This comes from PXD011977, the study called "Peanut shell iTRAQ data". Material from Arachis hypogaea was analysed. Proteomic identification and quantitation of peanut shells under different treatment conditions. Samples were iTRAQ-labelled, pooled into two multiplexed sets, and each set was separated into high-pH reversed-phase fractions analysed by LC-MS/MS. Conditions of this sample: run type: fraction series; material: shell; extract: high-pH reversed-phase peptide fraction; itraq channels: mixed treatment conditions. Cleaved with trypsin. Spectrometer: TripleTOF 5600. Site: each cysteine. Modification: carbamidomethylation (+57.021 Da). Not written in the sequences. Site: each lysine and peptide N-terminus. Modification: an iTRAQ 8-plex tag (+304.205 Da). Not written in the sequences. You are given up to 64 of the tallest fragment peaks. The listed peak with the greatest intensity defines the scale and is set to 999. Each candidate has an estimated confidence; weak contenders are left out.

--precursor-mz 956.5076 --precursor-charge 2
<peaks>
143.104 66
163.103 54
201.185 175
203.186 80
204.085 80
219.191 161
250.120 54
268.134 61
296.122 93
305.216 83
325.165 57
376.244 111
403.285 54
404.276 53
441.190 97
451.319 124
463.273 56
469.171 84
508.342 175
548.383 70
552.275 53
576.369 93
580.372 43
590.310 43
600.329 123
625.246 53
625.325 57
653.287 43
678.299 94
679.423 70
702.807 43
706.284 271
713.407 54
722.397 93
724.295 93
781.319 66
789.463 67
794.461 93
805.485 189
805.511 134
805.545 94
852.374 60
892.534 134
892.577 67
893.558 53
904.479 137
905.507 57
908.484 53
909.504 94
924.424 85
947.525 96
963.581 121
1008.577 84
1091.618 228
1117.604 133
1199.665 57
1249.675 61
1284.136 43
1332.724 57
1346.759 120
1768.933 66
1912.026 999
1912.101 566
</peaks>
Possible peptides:
  ASLVNDVDDVEK, strong, 90%
Modified residues: only the fixed ones; Chemical formula: C68[13C]14H138N20[15N]2O29; Mass error: -21.1 ppm; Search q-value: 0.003
Assignments: 376.244 b1; 451.319 y1; 463.273 b2; 576.369 b3; 580.372 y2; 679.423 y3; 789.463 b5; 794.461 y4; 947.525 prec-H2O++